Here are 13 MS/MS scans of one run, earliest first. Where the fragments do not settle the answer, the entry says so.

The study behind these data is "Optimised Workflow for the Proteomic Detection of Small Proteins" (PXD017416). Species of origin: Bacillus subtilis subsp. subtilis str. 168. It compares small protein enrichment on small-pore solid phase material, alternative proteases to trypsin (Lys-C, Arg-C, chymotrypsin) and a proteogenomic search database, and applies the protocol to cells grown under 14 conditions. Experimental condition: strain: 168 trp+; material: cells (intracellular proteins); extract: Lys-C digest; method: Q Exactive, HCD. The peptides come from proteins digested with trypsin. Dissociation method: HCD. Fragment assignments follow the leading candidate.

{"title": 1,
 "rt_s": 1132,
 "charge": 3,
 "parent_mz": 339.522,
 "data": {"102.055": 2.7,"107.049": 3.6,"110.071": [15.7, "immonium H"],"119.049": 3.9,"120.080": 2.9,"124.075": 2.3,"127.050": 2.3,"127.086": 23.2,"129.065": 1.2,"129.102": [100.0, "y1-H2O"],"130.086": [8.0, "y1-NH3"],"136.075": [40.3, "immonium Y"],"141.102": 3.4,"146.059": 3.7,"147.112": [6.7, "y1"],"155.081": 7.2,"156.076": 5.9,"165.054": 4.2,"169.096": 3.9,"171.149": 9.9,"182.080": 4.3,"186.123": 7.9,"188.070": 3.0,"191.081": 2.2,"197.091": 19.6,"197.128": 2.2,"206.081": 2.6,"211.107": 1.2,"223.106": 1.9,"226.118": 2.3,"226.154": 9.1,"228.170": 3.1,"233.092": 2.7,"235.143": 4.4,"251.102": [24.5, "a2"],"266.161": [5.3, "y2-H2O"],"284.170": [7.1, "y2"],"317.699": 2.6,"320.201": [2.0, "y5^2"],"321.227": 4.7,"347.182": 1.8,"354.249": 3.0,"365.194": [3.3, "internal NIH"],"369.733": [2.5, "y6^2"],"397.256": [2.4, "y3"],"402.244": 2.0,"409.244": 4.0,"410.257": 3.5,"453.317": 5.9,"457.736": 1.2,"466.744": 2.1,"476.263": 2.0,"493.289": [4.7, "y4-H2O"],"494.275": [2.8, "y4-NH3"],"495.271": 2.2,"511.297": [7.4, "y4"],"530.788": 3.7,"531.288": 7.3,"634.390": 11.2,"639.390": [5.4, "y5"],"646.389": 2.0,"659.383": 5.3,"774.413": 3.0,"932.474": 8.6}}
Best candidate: DYVKNIHK, confident
Modifications: none
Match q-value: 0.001
Species: Bacillus subtilis
Termini: one end was not made by the enzyme

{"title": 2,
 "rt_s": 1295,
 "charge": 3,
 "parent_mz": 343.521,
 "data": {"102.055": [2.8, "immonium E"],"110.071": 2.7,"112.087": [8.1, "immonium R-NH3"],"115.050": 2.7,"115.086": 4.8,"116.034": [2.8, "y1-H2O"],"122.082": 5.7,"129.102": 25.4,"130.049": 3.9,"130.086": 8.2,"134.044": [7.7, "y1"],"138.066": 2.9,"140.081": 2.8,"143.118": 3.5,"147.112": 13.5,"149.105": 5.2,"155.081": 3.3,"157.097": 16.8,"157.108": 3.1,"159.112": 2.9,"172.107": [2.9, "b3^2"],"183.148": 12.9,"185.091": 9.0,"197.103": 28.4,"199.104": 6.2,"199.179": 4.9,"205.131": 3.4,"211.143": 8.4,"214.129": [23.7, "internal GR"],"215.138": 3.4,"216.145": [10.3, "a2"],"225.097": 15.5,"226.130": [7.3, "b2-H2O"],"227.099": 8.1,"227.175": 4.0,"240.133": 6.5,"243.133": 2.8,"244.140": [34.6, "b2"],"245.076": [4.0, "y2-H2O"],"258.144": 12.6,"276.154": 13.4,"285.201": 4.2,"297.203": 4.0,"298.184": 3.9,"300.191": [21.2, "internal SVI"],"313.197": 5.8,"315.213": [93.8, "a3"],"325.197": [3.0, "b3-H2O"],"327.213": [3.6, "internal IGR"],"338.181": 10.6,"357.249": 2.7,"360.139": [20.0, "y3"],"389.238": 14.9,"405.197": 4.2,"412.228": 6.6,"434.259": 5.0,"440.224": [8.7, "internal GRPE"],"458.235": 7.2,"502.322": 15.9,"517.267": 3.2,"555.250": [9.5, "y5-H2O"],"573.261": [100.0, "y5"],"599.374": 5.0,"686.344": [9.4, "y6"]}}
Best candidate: RSVIGRPED, confident
Modifications: none
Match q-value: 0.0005
Species: Bacillus subtilis
Termini: one end was not made by the enzyme

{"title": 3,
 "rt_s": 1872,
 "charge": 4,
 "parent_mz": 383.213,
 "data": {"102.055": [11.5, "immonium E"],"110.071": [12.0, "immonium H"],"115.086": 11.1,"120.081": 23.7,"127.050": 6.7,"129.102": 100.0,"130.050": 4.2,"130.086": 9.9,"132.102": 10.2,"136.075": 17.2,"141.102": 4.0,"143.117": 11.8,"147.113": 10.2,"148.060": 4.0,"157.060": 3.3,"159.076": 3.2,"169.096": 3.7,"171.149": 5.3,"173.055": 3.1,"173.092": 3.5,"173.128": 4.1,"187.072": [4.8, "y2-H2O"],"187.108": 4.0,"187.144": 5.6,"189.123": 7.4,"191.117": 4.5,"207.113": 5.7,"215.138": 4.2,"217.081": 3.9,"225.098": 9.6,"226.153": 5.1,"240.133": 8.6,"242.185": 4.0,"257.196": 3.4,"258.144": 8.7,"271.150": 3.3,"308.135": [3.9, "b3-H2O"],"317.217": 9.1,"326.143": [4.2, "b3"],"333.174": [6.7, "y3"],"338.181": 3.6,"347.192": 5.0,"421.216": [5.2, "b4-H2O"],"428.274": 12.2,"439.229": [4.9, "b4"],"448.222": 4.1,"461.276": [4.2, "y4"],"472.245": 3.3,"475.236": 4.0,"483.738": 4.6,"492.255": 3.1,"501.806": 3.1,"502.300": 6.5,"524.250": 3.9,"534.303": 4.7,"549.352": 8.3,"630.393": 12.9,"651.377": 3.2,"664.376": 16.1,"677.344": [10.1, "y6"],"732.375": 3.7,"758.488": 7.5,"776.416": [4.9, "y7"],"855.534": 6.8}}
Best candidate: TSHITIVVSEKKEG with an M+2 precursor, likely

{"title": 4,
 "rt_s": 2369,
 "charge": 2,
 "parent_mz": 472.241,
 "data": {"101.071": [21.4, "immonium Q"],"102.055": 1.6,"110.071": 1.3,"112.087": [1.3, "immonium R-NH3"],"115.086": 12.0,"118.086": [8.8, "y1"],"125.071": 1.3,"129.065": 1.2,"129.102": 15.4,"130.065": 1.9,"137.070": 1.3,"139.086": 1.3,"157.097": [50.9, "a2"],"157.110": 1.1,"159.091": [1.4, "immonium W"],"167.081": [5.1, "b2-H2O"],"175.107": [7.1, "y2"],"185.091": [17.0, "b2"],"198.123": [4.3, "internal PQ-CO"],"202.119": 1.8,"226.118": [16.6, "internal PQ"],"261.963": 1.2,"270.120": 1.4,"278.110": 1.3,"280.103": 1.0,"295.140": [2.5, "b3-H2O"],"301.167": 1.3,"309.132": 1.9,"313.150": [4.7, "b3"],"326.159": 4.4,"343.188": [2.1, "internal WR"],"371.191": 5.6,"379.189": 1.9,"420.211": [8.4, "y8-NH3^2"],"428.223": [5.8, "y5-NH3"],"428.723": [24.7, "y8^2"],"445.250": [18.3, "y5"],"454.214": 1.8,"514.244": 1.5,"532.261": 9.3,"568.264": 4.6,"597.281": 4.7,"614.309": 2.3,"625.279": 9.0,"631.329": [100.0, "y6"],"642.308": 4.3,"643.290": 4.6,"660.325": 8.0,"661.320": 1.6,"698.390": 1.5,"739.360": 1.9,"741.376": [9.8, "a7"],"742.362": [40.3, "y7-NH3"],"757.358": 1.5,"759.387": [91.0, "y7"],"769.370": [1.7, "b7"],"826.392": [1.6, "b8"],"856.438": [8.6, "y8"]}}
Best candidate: SPQWRGGGV, confident
Modifications: none
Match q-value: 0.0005
Species: Bacillus subtilis
Termini: one end was not made by the enzyme

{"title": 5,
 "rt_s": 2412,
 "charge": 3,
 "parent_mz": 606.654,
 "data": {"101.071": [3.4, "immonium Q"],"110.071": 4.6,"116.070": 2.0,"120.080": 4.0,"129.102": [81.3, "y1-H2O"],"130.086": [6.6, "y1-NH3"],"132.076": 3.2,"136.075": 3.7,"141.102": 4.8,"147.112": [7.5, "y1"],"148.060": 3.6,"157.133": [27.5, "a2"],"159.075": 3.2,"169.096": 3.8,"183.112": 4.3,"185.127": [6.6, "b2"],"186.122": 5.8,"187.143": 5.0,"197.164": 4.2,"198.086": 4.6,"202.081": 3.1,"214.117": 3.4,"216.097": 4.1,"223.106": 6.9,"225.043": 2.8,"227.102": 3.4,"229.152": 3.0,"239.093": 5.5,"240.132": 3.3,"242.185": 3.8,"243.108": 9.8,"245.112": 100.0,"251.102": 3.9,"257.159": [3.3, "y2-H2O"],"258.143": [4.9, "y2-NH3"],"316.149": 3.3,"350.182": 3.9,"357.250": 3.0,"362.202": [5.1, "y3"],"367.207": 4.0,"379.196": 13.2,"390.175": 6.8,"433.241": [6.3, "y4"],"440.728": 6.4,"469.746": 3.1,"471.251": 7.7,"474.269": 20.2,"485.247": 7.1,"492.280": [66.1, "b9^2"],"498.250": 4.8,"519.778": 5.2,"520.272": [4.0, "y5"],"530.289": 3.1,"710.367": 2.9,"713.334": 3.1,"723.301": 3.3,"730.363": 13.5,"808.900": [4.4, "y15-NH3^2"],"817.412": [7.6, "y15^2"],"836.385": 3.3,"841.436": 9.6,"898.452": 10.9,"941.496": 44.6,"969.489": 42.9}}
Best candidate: ALNTLNRLSSNNSASQK, probable
Modifications: none
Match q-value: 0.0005
Species: Bacillus subtilis
Termini: one end was not made by the enzyme

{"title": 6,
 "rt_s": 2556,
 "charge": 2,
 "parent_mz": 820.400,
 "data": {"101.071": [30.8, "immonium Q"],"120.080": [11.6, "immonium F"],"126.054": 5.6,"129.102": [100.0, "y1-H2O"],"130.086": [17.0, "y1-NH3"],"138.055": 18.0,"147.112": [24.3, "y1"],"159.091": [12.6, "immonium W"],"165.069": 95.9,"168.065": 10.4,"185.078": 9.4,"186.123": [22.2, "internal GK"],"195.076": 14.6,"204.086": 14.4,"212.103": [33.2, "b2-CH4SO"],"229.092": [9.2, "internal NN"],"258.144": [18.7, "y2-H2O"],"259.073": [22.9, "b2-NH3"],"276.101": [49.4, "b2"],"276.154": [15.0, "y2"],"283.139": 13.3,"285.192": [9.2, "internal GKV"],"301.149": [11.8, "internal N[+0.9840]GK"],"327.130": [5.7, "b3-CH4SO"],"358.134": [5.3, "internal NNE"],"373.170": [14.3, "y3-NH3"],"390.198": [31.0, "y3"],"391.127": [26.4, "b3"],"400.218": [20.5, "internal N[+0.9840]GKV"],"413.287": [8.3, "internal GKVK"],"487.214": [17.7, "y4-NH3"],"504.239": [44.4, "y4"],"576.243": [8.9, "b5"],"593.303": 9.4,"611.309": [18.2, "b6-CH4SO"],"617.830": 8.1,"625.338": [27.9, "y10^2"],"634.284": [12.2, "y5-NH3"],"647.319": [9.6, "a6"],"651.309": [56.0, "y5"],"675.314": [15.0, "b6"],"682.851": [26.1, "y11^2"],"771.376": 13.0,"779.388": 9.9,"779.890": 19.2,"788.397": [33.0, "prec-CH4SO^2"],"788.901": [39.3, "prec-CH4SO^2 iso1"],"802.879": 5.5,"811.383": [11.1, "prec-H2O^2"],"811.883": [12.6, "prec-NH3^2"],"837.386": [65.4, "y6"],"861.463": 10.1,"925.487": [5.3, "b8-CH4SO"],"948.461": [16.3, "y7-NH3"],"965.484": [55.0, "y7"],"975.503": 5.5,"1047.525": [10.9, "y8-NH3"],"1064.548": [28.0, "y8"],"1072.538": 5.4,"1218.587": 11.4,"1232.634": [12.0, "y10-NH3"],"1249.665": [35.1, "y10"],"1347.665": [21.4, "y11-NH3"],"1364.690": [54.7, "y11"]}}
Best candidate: M[+15.9949]QN[+0.9840]GKVKWFNNEK, confident
Modifications: oxidation on M1 and deamidation on N3
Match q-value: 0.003
Species: Bacillus subtilis

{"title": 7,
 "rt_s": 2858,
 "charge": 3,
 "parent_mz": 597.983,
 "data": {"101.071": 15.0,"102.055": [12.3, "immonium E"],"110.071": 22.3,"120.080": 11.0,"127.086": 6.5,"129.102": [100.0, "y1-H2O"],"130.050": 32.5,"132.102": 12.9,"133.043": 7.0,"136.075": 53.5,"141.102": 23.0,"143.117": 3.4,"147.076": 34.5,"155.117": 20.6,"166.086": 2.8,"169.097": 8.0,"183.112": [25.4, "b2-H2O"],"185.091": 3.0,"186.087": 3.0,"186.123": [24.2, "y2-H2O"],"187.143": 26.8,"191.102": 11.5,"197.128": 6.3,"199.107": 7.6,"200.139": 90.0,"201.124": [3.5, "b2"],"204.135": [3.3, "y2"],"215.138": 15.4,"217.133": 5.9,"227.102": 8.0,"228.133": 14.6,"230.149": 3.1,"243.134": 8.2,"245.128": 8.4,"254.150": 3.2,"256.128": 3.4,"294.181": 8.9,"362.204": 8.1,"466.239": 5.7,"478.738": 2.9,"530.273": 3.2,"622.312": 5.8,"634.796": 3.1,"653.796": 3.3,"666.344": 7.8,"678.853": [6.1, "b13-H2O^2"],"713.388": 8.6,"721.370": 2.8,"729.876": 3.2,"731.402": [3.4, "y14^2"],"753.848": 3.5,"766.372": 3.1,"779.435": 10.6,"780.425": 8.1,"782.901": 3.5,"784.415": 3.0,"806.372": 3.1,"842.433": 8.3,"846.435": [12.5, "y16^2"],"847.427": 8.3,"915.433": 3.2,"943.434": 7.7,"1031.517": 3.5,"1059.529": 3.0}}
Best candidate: VTEAAALASARWM[+15.9949]GRGK with an M+1 precursor, possible

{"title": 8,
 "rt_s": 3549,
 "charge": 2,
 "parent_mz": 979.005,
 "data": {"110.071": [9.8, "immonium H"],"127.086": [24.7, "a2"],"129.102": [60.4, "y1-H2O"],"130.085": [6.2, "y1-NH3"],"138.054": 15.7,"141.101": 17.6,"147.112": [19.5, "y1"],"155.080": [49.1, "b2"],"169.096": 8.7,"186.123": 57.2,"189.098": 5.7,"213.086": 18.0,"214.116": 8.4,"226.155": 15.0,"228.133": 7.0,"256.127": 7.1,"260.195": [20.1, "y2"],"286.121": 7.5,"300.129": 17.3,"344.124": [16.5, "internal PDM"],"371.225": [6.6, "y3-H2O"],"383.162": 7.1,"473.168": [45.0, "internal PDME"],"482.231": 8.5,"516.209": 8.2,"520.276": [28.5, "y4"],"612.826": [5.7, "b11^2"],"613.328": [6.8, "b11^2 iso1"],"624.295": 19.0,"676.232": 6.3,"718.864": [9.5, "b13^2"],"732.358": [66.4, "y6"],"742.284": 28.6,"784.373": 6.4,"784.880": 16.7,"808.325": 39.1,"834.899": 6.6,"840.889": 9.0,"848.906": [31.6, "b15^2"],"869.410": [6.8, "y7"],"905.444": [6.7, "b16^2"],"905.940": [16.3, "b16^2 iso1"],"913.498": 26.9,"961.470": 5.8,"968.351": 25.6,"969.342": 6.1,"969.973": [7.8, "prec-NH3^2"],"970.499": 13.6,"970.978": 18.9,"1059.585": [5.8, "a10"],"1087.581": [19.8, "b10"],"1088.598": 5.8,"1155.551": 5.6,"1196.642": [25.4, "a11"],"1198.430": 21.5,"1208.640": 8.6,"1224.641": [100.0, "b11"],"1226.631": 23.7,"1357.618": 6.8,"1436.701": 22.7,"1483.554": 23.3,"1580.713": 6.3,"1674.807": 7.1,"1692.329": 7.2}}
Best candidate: GPKGELTRTFHPDMEIK with an M+1 precursor, probable
Modifications: none
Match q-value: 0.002
Species: Bacillus subtilis

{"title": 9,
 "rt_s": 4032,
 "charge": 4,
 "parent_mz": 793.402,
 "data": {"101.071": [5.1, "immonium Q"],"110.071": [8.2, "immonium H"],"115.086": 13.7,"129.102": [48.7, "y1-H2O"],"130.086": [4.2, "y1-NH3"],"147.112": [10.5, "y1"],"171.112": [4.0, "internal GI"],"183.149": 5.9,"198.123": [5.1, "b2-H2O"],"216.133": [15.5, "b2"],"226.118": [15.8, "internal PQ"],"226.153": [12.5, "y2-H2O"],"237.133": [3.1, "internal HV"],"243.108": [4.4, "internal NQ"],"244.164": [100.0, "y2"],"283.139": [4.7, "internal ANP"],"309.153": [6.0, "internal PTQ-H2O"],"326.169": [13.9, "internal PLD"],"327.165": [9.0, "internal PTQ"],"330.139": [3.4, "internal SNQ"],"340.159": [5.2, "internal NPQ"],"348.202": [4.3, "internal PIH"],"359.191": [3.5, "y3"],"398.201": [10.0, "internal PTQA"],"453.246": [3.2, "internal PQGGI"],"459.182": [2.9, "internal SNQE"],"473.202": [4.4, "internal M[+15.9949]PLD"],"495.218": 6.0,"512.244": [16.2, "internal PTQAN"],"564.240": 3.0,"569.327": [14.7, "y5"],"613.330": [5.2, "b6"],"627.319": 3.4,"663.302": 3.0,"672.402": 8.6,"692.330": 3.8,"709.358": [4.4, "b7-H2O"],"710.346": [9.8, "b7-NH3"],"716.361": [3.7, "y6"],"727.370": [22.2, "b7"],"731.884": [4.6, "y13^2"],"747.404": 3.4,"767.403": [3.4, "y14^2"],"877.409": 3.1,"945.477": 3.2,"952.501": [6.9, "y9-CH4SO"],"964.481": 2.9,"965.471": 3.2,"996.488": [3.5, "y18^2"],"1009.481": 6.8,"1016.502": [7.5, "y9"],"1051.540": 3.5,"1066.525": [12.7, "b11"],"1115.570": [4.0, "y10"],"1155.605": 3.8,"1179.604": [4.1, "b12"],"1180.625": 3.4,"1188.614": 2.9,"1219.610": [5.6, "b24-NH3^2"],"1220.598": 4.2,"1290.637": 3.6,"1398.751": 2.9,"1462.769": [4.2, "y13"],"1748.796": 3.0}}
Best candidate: SKPTQANPQGGISNQEAPIHVSNVM[+15.9949]PLDPK, confident
Modifications: oxidation on M25
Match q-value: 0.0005
Species: Bacillus subtilis
Termini: one end was not made by the enzyme

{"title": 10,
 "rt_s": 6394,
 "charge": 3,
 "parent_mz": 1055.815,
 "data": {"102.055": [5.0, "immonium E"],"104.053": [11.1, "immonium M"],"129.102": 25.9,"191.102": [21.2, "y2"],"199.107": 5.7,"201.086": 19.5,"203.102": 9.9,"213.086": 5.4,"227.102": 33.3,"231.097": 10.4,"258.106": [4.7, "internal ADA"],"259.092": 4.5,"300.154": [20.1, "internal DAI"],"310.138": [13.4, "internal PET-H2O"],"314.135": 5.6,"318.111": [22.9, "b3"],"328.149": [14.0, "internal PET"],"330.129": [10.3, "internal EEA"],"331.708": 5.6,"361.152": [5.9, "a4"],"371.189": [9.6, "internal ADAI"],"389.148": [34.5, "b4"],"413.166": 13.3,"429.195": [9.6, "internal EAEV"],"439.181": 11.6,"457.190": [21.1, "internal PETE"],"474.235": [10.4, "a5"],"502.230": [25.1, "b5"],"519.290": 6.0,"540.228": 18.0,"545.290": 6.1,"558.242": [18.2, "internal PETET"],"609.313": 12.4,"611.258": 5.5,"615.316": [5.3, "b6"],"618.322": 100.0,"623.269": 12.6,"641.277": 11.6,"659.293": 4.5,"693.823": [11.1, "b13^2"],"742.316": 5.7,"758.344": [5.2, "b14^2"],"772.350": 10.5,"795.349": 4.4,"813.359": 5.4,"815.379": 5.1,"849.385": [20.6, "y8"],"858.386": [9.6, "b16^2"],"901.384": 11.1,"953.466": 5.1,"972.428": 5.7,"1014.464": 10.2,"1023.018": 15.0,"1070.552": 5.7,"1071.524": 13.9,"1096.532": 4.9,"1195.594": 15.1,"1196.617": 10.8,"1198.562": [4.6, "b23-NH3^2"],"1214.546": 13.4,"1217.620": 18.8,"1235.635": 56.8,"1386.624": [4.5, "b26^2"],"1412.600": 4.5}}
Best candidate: MADAILEAKQGEEEAEVAEETAPETETTTA with an M+1 precursor, probable
Modifications: none
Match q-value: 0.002
Species: Bacillus subtilis

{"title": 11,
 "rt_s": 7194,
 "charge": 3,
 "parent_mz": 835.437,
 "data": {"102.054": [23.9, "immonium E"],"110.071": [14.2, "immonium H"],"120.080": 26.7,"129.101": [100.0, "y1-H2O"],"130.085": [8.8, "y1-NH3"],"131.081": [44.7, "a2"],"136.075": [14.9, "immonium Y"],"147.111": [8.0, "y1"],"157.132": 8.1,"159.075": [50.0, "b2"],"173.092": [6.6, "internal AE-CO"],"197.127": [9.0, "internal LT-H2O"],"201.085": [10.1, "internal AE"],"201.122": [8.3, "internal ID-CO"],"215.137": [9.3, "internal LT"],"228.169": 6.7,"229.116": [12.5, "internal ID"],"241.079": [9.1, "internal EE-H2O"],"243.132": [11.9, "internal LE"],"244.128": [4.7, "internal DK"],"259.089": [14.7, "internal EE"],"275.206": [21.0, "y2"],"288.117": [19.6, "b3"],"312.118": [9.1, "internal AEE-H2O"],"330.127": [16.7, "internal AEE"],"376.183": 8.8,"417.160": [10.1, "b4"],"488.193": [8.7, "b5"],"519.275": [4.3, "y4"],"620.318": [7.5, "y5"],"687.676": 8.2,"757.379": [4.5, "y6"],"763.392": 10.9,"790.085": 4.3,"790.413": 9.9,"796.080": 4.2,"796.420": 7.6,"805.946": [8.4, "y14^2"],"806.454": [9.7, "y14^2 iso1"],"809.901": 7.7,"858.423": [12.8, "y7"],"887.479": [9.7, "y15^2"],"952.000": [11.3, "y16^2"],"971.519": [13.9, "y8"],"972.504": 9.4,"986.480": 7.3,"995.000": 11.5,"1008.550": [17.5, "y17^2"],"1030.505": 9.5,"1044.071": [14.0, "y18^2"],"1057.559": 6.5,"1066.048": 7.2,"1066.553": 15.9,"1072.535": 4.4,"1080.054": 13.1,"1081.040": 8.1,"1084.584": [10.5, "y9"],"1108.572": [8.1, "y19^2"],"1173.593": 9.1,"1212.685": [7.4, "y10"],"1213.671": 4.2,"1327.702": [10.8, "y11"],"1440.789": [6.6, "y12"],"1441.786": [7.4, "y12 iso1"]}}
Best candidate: SAEEALEYGLIDKILTHTEDKK with an M+1 precursor, confident
Modifications: none
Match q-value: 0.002
Species: Bacillus subtilis

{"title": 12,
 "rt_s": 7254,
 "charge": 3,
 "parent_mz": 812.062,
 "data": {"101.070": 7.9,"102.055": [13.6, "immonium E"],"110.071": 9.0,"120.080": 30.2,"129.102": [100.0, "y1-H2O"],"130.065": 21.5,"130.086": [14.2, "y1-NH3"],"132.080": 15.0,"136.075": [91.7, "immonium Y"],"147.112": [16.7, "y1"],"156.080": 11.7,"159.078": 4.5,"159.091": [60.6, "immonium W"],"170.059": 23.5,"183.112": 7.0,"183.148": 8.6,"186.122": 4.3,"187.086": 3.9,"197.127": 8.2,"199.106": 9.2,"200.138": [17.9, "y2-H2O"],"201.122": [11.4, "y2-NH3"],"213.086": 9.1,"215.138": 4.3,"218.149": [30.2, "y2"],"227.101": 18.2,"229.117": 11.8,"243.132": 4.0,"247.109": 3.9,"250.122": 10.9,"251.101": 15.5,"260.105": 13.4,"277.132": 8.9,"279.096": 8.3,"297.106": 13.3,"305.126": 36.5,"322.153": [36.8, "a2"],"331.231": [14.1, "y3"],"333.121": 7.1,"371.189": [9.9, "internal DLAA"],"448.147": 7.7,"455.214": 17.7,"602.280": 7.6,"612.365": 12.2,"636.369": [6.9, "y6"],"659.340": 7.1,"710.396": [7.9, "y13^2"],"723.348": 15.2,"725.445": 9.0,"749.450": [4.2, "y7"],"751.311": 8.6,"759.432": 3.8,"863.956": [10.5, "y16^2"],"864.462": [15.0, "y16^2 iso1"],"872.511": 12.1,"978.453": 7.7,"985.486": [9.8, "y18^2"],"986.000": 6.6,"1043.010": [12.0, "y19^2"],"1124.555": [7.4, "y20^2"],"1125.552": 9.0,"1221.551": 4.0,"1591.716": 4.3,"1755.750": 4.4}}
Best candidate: WYDNESGYSNRVVDLAAYIAK, confident
Modifications: none
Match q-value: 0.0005
Species: Bacillus subtilis
Termini: one end was not made by the enzyme

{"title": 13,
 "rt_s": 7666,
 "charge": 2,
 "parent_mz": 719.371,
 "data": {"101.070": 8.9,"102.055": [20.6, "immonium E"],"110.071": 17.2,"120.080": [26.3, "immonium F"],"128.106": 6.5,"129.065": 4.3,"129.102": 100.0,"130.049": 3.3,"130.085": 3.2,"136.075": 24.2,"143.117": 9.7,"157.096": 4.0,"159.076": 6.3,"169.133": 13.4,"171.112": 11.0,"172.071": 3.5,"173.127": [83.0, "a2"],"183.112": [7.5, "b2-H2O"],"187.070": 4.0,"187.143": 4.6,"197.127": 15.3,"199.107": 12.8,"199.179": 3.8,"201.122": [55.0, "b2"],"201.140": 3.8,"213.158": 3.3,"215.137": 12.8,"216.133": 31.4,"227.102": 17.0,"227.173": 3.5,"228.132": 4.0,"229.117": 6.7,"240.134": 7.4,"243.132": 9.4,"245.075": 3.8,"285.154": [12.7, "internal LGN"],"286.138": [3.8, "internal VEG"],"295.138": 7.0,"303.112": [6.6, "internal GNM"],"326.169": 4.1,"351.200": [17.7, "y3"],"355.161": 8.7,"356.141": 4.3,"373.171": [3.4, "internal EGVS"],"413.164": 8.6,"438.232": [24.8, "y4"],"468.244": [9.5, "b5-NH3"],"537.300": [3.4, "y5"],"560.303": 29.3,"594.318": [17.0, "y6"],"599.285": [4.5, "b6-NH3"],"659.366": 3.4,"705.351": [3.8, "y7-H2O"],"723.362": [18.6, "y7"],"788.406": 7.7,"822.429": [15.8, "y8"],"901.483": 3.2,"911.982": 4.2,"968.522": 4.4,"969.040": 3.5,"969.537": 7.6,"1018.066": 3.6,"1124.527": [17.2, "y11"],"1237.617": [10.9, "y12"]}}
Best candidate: SLLGNMVEGVSKGF, confident
Modifications: none
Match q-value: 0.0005
Species: Bacillus subtilis
Termini: one end was not made by the enzyme